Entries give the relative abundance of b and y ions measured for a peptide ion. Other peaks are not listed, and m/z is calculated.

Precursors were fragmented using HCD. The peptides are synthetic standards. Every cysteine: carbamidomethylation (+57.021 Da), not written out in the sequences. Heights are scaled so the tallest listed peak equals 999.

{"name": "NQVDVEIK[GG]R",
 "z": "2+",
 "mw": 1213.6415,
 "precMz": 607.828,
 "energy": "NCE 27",
 "productMz": [175.119, 243.109, 342.177, 379.730, 417.257, 457.204, 486.777, 530.341, 550.807, 556.273, 659.383, 685.315, 758.452, 798.399, 873.479, 972.547, 1040.537],
 "I": [80, 769, 250, 10, 80, 90, 30, 120, 50, 50, 310, 20, 260, 10, 999, 919, 10],
 "annotation": ["y1", "b2", "b3", "y5++", "y2", "b4", "y7++", "y3", "y8++", "b5", "y4", "b6", "y5", "b7", "y6", "y7", "b8"]}

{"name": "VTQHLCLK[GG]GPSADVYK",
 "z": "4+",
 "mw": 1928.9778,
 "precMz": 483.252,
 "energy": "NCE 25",
 "productMz": [147.113, 201.123, 310.176, 370.181, 384.538, 390.200, 409.245, 416.889, 418.711, 426.723, 445.899, 451.227, 466.241, 488.922, 524.271, 534.608, 539.780, 576.303, 577.294, 579.325, 595.309, 596.322, 610.977, 668.346, 676.337, 682.341, 732.879, 739.356, 761.378, 779.393, 801.409, 836.415, 852.440, 1078.553],
 "I": [80, 140, 70, 10, 20, 190, 70, 10, 90, 10, 10, 10, 30, 10, 120, 30, 150, 70, 150, 20, 140, 120, 999, 30, 60, 120, 50, 30, 60, 230, 120, 400, 30, 20],
 "annotation": ["y1", "b2", "y2", "b6++", "b9+++", "y7++", "y3", "b10+++", "y8++", "b7++", "b11+++", "y11+++", "b4", "y12+++", "y4", "y13+++", "y9++", "b9++", "y14+++", "b5", "y5", "y10++", "y15+++", "b11++", "y11++", "y6", "y12++", "b6", "b13++", "y7", "y13++", "y8", "b7", "y9"]}

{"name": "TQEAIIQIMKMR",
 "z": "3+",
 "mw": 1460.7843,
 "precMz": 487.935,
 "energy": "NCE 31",
 "productMz": [175.119, 230.114, 283.151, 306.159, 339.693, 359.156, 403.722, 430.193, 434.254, 460.264, 516.806, 543.277, 552.325, 565.295, 616.846, 656.361, 678.379, 680.876, 806.438, 919.522, 1032.606],
 "I": [90, 559, 70, 30, 60, 110, 110, 260, 240, 500, 180, 290, 330, 819, 819, 70, 899, 110, 999, 450, 70],
 "annotation": ["y1", "b2", "y4++", "y2", "y5++", "b3", "y6++", "b4", "y3", "y7++", "y8++", "b5", "y9++", "y4", "y10++", "b6", "y5", "y11++", "y6", "y7", "y8"]}

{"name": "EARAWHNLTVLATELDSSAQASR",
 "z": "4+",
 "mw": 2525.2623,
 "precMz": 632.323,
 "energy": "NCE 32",
 "productMz": [175.119, 262.151, 266.646, 310.162, 333.188, 433.207, 461.247, 489.749, 532.284, 540.273, 569.306, 589.807, 614.305, 619.316, 646.349, 681.867, 689.348, 706.348, 732.391, 751.363, 774.897, 796.913, 821.375, 853.455, 888.460, 910.968, 934.459, 978.490, 1079.538, 1178.607],
 "I": [140, 90, 40, 30, 280, 190, 440, 230, 719, 450, 40, 759, 100, 629, 819, 719, 40, 739, 250, 150, 80, 300, 999, 40, 40, 70, 200, 60, 40, 100],
 "annotation": ["y1", "y2", "y5++", "y6++", "y3", "b7++", "y4", "b8++", "y5", "b9++", "b15+++", "b10++", "b5", "y6", "b11++", "b12++", "b19+++", "y7", "b13++", "b6", "y15++", "b14++", "y8", "b15++", "y17++", "b16++", "y9", "b8", "b9", "b10"]}

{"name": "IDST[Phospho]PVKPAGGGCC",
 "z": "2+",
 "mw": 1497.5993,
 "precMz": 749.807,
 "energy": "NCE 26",
 "productMz": [179.048, 229.118, 316.150, 339.079, 396.101, 453.122, 497.164, 501.728, 510.144, 635.751, 678.233, 693.286, 806.328, 821.380, 905.397, 989.470, 1002.450, 1046.492, 1103.513, 1160.535, 1270.496, 1320.565, 1385.523],
 "I": [669, 220, 160, 350, 90, 100, 110, 80, 210, 130, 999, 210, 440, 320, 50, 180, 739, 80, 110, 190, 50, 280, 50],
 "annotation": ["y1", "b2", "b3", "y2", "y3", "y4", "b4", "y10++", "y5", "y12++", "y7", "b6", "y8", "b7", "y9", "b9", "y10", "b10", "b11", "b12", "y12", "b13", "y13"]}

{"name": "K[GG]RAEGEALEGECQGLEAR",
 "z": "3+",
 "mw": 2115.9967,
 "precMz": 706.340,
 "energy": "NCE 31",
 "productMz": [175.119, 246.156, 328.677, 375.199, 393.199, 399.246, 417.200, 428.717, 485.259, 488.283, 510.232, 545.304, 549.781, 574.754, 578.291, 599.326, 631.296, 642.813, 656.347, 673.363, 722.828, 785.390, 786.857, 815.368, 833.393, 856.427, 871.910, 962.436, 969.511, 1019.457, 1098.554, 1148.500, 1155.575, 1261.584, 1284.618],
 "I": [100, 280, 20, 230, 100, 20, 160, 430, 280, 100, 30, 619, 160, 40, 120, 80, 30, 70, 160, 370, 30, 320, 20, 80, 619, 879, 30, 190, 470, 999, 290, 440, 110, 60, 130],
 "annotation": ["y1", "y2", "b5++", "y3", "b6++", "b2", "y7++", "b7++", "b8++", "y4", "y9++", "y5", "b9++", "y10++", "b10++", "b4", "y11++", "b11++", "b5", "y6", "b12++", "b6", "b13++", "b14++", "y7", "b7", "b15++", "y8", "b8", "y9", "b9", "y10", "b10", "y11", "b11"]}

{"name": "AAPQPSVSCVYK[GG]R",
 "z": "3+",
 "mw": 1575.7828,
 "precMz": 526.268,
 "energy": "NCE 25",
 "productMz": [143.081, 175.119, 290.664, 340.198, 368.193, 417.257, 420.213, 463.729, 465.246, 552.278, 556.779, 580.320, 605.306, 651.346, 669.335, 679.389, 717.862, 839.419, 898.409, 926.451, 1025.520, 1112.552, 1209.604],
 "I": [147, 63, 84, 74, 32, 116, 95, 84, 21, 11, 21, 557, 999, 21, 21, 210, 568, 84, 21, 84, 21, 21, 179],
 "annotation": ["b2", "y1", "y3++", "y4++", "b4", "y2", "y5++", "y6++", "b5", "b6", "y8++", "y3", "y9++", "b7", "y10++", "y4", "y11++", "y5", "b9", "y6", "y7", "y8", "y9"]}

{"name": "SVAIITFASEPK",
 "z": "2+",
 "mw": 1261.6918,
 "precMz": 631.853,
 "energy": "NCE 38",
 "productMz": [147.113, 187.108, 244.166, 258.145, 371.229, 373.208, 390.200, 460.240, 531.277, 678.346, 779.393, 892.477, 1005.562, 1076.599],
 "I": [110, 999, 809, 979, 100, 40, 20, 170, 160, 250, 410, 370, 100, 170],
 "annotation": ["y1", "b2", "y2", "b3", "b4", "y3", "y7++", "y4", "y5", "y6", "y7", "y8", "y9", "y10"]}

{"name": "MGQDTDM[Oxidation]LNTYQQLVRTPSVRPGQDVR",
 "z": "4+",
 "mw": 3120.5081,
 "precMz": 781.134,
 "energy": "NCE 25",
 "productMz": [274.187, 317.128, 432.155, 648.229, 667.033, 700.715, 738.729, 776.424, 825.436, 863.778, 897.461, 935.803, 950.117, 997.496],
 "I": [999, 150, 150, 50, 50, 100, 350, 250, 200, 350, 350, 549, 250, 150],
 "annotation": ["y2", "b3", "b4", "b6", "y17+++", "y18+++", "y19+++", "y20+++", "y21+++", "y22+++", "y23+++", "y24+++", "b25+++", "y26+++"]}

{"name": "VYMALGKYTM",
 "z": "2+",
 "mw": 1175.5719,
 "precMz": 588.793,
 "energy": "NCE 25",
 "productMz": [150.058, 251.106, 263.139, 394.180, 457.727, 465.217, 578.301, 599.286, 712.370, 783.407, 914.447, 926.480, 1027.528, 1077.511],
 "I": [190, 130, 799, 230, 90, 150, 140, 649, 500, 519, 999, 140, 150, 120],
 "annotation": ["y1", "y2", "b2", "b3", "y8++", "b4", "b5", "y5", "y6", "y7", "y8", "b8", "b9", "y9"]}

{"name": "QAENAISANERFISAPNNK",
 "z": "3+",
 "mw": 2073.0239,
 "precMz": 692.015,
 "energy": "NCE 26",
 "productMz": [200.103, 329.146, 472.251, 514.226, 543.289, 630.321, 645.333, 680.852, 714.342, 724.368, 780.910, 816.429, 873.450, 937.971, 973.490],
 "I": [85, 42, 106, 21, 21, 106, 64, 149, 21, 999, 574, 213, 213, 255, 85],
 "annotation": ["b2", "b3", "y4", "b5", "y5", "y6", "y11++", "y12++", "b7", "y13++", "y14++", "y15++", "y16++", "y17++", "y18++"]}

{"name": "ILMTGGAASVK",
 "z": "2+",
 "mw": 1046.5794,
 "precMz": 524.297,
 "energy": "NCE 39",
 "productMz": [147.113, 227.175, 246.181, 333.213, 358.216, 404.250, 475.287, 532.309, 589.330, 690.378, 821.419, 934.503],
 "I": [410, 809, 150, 400, 30, 420, 90, 140, 599, 999, 869, 200],
 "annotation": ["y1", "b2", "y2", "y3", "b3", "y4", "y5", "y6", "y7", "y8", "y9", "y10"]}